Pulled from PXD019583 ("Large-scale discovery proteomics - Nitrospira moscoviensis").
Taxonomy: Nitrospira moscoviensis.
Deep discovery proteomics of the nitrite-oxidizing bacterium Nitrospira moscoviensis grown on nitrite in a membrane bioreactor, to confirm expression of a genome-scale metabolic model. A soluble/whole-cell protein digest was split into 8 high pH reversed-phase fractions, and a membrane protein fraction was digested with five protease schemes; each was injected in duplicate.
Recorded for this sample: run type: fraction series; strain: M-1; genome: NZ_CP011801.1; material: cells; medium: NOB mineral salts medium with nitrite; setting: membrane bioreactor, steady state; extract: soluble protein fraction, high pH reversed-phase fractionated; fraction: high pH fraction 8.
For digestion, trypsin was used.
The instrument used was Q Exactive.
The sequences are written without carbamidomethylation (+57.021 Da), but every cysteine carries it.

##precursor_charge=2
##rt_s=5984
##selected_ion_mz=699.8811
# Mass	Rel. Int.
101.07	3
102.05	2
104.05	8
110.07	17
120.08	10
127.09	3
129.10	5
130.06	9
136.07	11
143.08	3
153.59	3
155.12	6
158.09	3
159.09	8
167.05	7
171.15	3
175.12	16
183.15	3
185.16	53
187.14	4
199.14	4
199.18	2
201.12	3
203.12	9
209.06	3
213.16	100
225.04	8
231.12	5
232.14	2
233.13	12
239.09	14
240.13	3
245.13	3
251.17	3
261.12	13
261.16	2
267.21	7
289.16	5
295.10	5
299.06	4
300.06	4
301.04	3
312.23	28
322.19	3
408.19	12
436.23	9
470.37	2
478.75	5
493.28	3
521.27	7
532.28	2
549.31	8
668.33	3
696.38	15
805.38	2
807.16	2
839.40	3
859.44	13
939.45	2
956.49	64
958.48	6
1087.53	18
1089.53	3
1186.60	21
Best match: IVVMPYFLFGGR (firm, 99%)
Formula: C69H103N15O14S
Monoisotopic mass: 1397.7530 Da
Matched intensity: 73%
Protein: Sirohydrochlorin cobaltochelatase (cbiX, A0A0K2GAX3)
Residues: 190-201
Protein's organism: Nitrospira moscoviensis
Precursor neutral mass: 1397.748 Da
Residues the ladder does not order: I1-V2
Assigned peaks: 104.05 immonium M, 120.08 immonium F, 136.07 immonium Y, 158.09 y1-NH3, 171.15 int(VV-CO), 175.12 y1, 185.16 a2, 199.14 int(VV), 203.12 int(VM-CO), 213.16 b2, 231.12 int(VM), 232.14 y2, 233.13 int(PY-CO), 261.12 int(PY), 289.16 y3, 312.23 b3, 408.19 int(PYF), 436.23 y4, 478.75 y8^2, 521.27 int(PYFL), 532.28 y5-NH3, 549.31 y5, 696.38 y6, 859.44 y7, 956.49 y8, 1087.53 y9, 1186.60 y10